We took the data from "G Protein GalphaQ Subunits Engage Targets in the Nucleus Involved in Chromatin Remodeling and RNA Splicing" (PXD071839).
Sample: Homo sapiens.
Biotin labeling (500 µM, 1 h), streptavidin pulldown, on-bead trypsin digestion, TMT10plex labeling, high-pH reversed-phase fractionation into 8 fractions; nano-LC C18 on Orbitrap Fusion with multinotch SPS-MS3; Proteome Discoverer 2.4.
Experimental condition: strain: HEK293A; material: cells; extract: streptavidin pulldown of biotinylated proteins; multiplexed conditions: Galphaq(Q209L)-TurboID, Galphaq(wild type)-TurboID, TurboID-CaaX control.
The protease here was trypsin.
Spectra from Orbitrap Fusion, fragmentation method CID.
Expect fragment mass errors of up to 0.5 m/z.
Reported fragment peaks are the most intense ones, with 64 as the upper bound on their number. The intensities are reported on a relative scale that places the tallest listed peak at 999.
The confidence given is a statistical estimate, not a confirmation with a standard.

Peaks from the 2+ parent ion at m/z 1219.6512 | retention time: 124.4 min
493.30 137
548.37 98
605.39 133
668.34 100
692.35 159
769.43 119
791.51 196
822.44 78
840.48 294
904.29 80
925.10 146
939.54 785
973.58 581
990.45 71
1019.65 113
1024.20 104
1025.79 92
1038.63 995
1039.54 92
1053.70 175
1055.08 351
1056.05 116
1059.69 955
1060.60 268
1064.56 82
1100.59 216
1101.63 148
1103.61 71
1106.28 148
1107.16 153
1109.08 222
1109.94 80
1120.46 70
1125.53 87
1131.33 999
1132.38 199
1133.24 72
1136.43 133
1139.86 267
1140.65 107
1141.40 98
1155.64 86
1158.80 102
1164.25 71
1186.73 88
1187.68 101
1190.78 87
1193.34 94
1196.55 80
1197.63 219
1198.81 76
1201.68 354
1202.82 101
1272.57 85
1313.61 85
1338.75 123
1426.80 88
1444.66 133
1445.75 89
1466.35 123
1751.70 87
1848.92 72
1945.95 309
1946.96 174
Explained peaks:
  904.29 y7
  1100.59 y9 +PV
  1313.61 y11 +VN
  1426.80 y12 +L
  1751.70 y15 +PNN
  1848.92 y16 +P
  925.10 y16++
  1945.95 y17 +P
  973.58 y17++
  1024.20 y18++ +T
  493.30 b2 +(tmtpro)-ST
  1125.53 b8
  1338.75 b10 +VN
  1197.63 y10-NH3
  1101.63 y9 iso1
  1198.81 y10-NH3 iso1
  1946.96 y17 iso1
ID: (tmtpro)-STPPPNNLVNPVQELETER
P(correct): 90%
Bonds covered: 8 of 18; Species: Homo sapiens